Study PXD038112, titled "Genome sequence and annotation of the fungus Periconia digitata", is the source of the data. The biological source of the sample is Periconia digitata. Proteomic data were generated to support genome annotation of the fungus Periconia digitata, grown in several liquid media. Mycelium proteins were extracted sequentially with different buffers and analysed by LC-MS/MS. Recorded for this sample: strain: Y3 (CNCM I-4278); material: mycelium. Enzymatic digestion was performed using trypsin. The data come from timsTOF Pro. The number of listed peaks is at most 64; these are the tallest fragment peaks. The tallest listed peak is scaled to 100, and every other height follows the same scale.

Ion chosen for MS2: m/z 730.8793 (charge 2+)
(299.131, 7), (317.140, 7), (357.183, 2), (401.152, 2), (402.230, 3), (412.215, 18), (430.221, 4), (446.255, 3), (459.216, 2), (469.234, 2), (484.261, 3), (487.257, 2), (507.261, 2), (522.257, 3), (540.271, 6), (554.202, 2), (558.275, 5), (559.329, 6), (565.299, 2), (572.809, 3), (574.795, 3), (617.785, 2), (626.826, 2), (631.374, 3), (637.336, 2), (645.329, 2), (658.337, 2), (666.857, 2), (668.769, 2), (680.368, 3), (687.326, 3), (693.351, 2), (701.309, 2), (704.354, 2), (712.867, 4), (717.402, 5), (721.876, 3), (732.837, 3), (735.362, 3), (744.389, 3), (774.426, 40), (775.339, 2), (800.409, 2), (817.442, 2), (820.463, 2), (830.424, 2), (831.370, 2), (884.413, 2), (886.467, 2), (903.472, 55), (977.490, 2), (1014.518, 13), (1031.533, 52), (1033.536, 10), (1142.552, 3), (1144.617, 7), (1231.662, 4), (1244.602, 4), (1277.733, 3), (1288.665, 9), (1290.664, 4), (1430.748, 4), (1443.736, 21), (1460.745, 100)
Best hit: TAGSIQEGSALDLAK
Est. probability: 99%
Molecular formula: C61H105N17O24; Calculated monoisotopic mass: 1459.7518 Da; Mass error: -5.3 ppm; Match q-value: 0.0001; From protein: Tricalbin (PDIGIT_LOCUS7504, A0A9W4XJP3); Position in protein: 932-946; Taxon: Periconia digitata; Observed mass: 1459.744 Da; Residues the ladder does not order: A10-L11, D12-K15
Assignments: {"299.131": "b_4-H2O", "317.140": "b_4", "402.230": "a_5", "412.215": "b_5-H2O", "430.221": "b_5", "446.255": "y_4", "507.261": "y_10-H2O^2", "540.271": "b_6-H2O", "558.275": "b_6", "572.809": "y_11^2", "680.368": "y_14^2", "687.326": "b_7", "717.402": "y_7", "721.876": "prec-H2O^2", "774.426": "y_8", "831.370": "b_9", "884.413": "b_10-H2O", "886.467": "y_9-NH3", "903.472": "y_9", "1014.518": "y_10-NH3", "1031.533": "y_10", "1144.617": "y_11", "1231.662": "y_12", "1288.665": "y_13", "1460.745": "prec"}